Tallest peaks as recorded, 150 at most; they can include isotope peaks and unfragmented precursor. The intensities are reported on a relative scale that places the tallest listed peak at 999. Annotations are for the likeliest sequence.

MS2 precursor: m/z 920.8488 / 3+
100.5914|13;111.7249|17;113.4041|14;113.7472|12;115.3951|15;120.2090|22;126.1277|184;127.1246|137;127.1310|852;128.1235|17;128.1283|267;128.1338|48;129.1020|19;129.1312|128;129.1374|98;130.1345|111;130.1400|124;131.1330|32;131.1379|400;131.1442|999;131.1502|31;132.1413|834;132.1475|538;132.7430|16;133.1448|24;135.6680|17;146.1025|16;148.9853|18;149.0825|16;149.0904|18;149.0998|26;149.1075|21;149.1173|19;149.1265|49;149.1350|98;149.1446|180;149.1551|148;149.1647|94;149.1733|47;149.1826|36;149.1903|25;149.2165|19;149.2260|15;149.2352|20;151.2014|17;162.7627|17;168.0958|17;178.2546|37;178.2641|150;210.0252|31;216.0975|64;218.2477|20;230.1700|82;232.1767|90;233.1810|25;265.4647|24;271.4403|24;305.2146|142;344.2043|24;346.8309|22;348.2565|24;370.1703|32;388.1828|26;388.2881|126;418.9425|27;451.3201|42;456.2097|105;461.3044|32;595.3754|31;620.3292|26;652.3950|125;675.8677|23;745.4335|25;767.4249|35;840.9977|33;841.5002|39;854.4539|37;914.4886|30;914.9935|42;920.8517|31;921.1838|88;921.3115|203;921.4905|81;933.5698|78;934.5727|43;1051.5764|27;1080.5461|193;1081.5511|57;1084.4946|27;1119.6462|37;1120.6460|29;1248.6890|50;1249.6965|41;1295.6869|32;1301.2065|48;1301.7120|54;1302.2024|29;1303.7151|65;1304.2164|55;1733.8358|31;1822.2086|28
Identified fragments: 451.3201 y(1) | 595.3754 y(3) | 652.3950 y(4) | 767.4249 y(5) | 854.4539 y(6) | 1080.5461 y(8) | 914.4886 y(11)++ | 216.0975 b(2) | 388.1828 b(4) | 933.5698 b(6) | 1119.6462 b(7) | 1248.6890 b(8) | 840.9977 b(9)++ | 370.1703 b(4)-H2O | 920.8517 prec+++ | 305.2146 tag ion | 126.1277 tag reporter | 127.1246 tag reporter | 127.1310 tag reporter | 128.1235 tag reporter | 128.1283 tag reporter | 128.1338 tag reporter | 129.1312 tag reporter | 129.1374 tag reporter | 130.1345 tag reporter | 130.1400 tag reporter | 131.1330 tag reporter | 131.1379 tag reporter | 131.1442 tag reporter | 131.1502 tag reporter | 132.1413 tag reporter | 132.1475 tag reporter | 133.1448 tag reporter | 841.5002 b(9)++ M+1 | 914.9935 y(11)++ M+1 | 921.1838 prec+++ M+1 | 934.5727 b(6) M+1 | 1081.5511 y(8) M+1 | 1120.6460 b(7) M+1 | 1249.6965 b(8) M+1
Hits:
1) NTATIK(+304.21)WEK(+304.21)PESDGGSK(+304.21): 0.99
Mods: a TMTpro tag on K6, a TMTpro tag on K9 and a TMTpro tag on K17; Chemical formula: C103[13C]21H201N25[15N]6O38; Precursor error: -1.1 ppm; Intensity explained: 70%; Bonds covered: 11 of 16; From protein: Titin (Ttn, A2ASS6); Organism: Mus musculus; Measured neutral mass: 2759.525 Da

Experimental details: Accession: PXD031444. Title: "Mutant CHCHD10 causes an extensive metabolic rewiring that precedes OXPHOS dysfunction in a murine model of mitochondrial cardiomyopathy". The sample under study is from Mus musculus. Conditions of this sample: material: heart. Enzyme used for proteolysis: trypsin. The instrument in this experiment was Orbitrap Fusion Lumos; ions were fragmented by HCD.